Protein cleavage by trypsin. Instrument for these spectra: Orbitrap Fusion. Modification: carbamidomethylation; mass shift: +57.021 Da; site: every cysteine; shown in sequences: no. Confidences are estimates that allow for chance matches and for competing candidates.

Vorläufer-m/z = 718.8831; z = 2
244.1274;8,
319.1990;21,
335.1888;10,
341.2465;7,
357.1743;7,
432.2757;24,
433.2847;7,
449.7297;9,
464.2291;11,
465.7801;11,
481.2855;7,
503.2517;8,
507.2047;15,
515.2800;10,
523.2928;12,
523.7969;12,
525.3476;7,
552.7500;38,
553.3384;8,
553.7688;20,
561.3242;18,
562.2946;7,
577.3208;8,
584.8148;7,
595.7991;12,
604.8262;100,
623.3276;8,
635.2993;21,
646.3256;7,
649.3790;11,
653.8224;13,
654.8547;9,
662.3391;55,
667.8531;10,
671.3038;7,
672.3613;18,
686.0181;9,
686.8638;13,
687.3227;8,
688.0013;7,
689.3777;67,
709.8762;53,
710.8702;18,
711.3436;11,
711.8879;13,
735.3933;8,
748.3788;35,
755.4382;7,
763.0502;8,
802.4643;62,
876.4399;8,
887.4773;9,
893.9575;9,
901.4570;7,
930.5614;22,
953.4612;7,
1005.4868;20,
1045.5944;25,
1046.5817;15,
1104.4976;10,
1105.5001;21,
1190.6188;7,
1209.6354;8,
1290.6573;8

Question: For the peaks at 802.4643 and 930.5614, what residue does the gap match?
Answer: gap=128.0971; residue=lysine (K); residue mass=128.0950

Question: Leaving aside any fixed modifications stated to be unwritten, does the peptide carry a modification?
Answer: None to report.

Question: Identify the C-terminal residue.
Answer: Lysine (K).

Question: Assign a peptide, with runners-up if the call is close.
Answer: LDYDKIQEIATK (firm)

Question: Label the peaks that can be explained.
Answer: int(DK) at 244.1274, y3 at 319.1990, y4 at 432.2757, y8^2 at 465.7801, b8^2 at 503.2517, b4 at 507.2047, y9^2 at 523.2928, y9^2 M+1 at 523.7969, y5 at 561.3242, y10^2 at 604.8262, b5 at 635.2993, y11-17^2 at 653.8224, y11^2 at 662.3391, y6-17 at 672.3613, y6 at 689.3777, precursor-18^2 at 709.8762, b6 at 748.3788, y7 at 802.4643, b7 at 876.4399, y8 at 930.5614, b8 at 1005.4868, y9 at 1045.5944, y10-18 at 1190.6188, b11 at 1290.6573

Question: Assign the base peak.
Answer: m/z 604.8262 corresponds to y10^2, i.e. the last 10 residues (YDKIQEIATK), charge 2+.

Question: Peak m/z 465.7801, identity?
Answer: m/z 465.7801 is due to y8^2, that is, the last 8 residues (KIQEIATK), charge 2+.

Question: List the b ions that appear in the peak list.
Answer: b4, b5, b6, b7, b8 and b11.

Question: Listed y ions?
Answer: y3, y4, y5, y6, y7, y8, y9, y10 and y11.